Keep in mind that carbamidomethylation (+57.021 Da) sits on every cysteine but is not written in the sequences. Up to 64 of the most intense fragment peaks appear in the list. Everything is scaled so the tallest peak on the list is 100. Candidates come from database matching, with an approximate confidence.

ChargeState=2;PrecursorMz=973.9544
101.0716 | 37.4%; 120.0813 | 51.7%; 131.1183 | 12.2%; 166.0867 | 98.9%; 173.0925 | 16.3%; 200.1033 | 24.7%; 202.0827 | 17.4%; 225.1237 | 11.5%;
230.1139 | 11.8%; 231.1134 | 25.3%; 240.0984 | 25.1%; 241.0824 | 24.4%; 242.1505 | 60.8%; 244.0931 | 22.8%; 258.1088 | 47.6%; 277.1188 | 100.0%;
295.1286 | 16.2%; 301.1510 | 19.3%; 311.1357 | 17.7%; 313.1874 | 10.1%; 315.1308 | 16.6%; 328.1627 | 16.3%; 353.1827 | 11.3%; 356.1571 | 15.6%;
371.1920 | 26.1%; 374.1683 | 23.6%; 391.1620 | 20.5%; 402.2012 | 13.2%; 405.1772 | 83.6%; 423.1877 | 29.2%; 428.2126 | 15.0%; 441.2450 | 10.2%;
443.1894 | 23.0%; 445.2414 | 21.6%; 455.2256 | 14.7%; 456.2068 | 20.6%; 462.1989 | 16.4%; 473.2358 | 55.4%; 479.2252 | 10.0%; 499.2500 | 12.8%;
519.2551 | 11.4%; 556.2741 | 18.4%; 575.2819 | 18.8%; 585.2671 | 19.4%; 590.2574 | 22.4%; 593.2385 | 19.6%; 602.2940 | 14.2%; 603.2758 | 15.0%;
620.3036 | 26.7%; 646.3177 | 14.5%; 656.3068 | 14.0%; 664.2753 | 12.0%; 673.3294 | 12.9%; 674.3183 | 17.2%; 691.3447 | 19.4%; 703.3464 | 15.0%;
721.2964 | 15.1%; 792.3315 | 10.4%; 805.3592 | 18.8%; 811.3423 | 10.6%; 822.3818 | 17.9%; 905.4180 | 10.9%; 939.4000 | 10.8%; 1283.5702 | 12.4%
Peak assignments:
y2-H2O	277.1188
y1	166.0867
y3-H2O	405.1772
int(QI)	242.1505
b5	473.2358
F immonium	120.0813
int(QE)	258.1088
Q immonium	101.0716
y3	423.1877
b6	620.3036
int(IQE)	371.1920
int(QE-H2O)	240.0984
int(QA)	200.1033
b4	374.1683
int(DQAQ)	443.1894
int(DQ)	244.0931
a5	445.2414
b5-NH3	456.2068
int(FDQ)	391.1620
b7	691.3447
int(SNV)	301.1510
b8-NH3	805.3592
b8	822.3818
int(SN)	202.0827
b7-NH3	674.3183
int(DQA)	315.1308
int(FDQA)	462.1989
b2	173.0925
int(QAQ)	328.1627
y2	295.1286
b4-H2O	356.1571
b6-NH3	603.2758
b5-H2O	455.2256
y5-H2O	646.3177
b6-H2O	602.2940
int(TSNV)	402.2012
b7-H2O	673.3294
int(QIQE)	499.2500
b12	1283.5702
int(QE-CO)	230.1139
int(IQE-H2O)	353.1827
int(QAQI)	441.2450
int(AQI)	313.1874
Candidates:
1) ATSNVFAMFDQAQIQEF, probability 0.99
Modified residues: none; Calculated monoisotopic mass: 1945.8880 Da; Matched intensity: 78%; Cleavages seen: 10 of 16

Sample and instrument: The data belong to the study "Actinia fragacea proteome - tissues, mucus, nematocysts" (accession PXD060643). Source species: Actinia fragacea. Recorded for this sample: extract: SDT buffer protein extract, trypsin digest. Proteins were subjected to digestion with trypsin. Fragmentation was carried out by HCD, with Q Exactive HF as the instrument.